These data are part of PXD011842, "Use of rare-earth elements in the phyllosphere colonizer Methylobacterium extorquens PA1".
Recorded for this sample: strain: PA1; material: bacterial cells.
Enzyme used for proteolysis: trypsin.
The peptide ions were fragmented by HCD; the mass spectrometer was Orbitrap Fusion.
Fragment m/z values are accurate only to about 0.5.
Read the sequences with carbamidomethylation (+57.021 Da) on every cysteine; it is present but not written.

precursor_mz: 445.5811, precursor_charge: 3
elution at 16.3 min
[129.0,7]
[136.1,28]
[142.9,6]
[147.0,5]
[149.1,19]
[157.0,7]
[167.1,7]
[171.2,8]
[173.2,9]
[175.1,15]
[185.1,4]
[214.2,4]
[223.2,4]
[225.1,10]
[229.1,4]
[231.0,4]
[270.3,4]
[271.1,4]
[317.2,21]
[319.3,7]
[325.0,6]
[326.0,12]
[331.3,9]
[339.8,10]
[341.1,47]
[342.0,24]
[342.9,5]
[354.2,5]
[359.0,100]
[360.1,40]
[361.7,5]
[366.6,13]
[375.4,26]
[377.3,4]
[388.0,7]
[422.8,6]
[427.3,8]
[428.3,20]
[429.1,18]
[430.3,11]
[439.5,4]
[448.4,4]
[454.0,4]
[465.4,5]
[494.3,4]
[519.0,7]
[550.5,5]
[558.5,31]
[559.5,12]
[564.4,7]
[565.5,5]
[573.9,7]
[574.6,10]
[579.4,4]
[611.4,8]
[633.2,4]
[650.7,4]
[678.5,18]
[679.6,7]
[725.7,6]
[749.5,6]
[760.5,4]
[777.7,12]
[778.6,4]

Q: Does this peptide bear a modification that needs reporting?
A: No modification to report.

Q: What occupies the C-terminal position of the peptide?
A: The residue is arginine (R).

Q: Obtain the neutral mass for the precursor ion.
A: 1333.721 Da, calculated as (m/z − 1.00728) × 3.

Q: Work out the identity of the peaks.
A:
171.2	b2
175.1	y1
317.2	y3
339.8	b6²⁺
428.3	y4-NH3
519.0	y9²⁺
558.5	y5
559.5	y5+i
564.4	b5
678.5	b6
679.6	b6+i

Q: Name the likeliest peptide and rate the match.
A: VAQHQNVIQAAR
How sure: confident, 99%